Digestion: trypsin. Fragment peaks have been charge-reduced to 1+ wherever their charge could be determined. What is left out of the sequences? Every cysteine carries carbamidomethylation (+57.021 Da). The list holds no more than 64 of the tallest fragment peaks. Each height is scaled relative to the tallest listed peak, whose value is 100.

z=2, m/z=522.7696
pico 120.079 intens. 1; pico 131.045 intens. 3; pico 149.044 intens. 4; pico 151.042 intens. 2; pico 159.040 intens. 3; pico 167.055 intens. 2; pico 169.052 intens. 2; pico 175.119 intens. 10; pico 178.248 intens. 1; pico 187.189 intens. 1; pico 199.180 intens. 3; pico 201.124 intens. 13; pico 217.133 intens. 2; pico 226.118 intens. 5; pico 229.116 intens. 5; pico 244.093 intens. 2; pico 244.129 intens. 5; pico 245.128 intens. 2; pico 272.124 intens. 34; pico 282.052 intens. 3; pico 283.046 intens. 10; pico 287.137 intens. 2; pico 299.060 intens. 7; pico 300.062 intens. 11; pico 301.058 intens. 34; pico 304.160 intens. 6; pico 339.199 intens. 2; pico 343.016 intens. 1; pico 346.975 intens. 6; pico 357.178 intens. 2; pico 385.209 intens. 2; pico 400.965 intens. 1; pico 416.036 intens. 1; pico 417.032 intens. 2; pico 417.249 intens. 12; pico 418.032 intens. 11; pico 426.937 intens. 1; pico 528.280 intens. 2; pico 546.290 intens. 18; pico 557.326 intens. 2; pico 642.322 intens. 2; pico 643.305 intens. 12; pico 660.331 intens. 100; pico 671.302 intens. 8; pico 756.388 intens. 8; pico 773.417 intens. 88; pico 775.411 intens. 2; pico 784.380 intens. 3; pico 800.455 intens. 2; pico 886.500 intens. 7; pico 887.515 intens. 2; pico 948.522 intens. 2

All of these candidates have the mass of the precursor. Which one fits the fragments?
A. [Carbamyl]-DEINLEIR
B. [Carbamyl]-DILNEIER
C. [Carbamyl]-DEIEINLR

B
Matches (b and y ions) = 4 for A, 10 for B and 4 for C.

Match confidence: 0.85
Annotated peaks: {"175.119": "y1", "304.160": "y2", "417.249": "y3", "546.290": "y4", "660.331": "y5", "773.417": "y6", "886.500": "y7", "159.040": "b1", "272.124": "b2", "385.209": "b3", "287.137": "y2-NH3", "528.280": "y4-H2O", "642.322": "y5-H2O", "643.305": "y5-NH3", "756.388": "y6-NH3", "131.045": "a1", "244.129": "a2", "244.093": "internal-NE", "357.178": "internal-LNE"}